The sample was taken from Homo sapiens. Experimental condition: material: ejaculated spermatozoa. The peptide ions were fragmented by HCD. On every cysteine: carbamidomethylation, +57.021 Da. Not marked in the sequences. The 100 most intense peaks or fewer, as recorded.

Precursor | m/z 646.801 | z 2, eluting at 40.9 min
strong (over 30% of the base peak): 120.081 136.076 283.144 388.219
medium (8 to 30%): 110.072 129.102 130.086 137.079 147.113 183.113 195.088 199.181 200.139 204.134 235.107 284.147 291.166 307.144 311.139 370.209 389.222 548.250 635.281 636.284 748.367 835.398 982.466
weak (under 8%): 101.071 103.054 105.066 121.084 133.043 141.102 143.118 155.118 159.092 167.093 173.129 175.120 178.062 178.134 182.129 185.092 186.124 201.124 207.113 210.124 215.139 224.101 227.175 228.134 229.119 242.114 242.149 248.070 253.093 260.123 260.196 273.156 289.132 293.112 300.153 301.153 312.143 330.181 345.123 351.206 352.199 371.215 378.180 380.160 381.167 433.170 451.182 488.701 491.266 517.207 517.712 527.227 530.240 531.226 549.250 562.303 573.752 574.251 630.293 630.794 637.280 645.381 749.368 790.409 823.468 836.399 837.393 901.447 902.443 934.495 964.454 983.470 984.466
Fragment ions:
y1 +K 147.113
y2 +G 204.134
y3 +S 291.166
y4 +P 388.219
y5 +C 548.250
y6 +S 635.281
y7 +I 748.367
y8 +S 835.398
y9 +F 982.466
b2 +FY 311.139
y1-H2O 129.102
y1-NH3 130.086
y2-H2O 186.124
y3-H2O 273.156
y4-H2O 370.209
y5-H2O 530.240
y5-NH3 531.226
y9-H2O 964.454
b4-H2O 527.227
a2 283.144
internal SI-CO 173.129
internal SI-H2O 183.113
internal PS 185.092
internal SI 201.124
internal FS-CO 207.113
internal PSG-H2O 224.101
internal FS 235.107
internal PSG 242.114
internal SC 248.070
internal SCP 345.123
imm F 120.081
imm C(cam) 133.043
imm Y 136.076
imm F M+1 121.084
imm Y M+1 137.079
a2 M+1 284.147
b2 M+1 312.143
y4-H2O M+1 371.215
y4 M+1 389.222
y5 M+1 549.250
y6 M+1 636.284
y7 M+1 749.368
y8 M+1 836.399
y9 M+1 983.470
y9 M+2 984.466
Suggested sequence: FYFSISCPSGK 0.99
Formula: C60H85N13O17S | Calculated monoisotopic mass: 1291.5907 Da | Explained intensity: 77% | Organism: Homo sapiens | Measured neutral mass: 1291.587 Da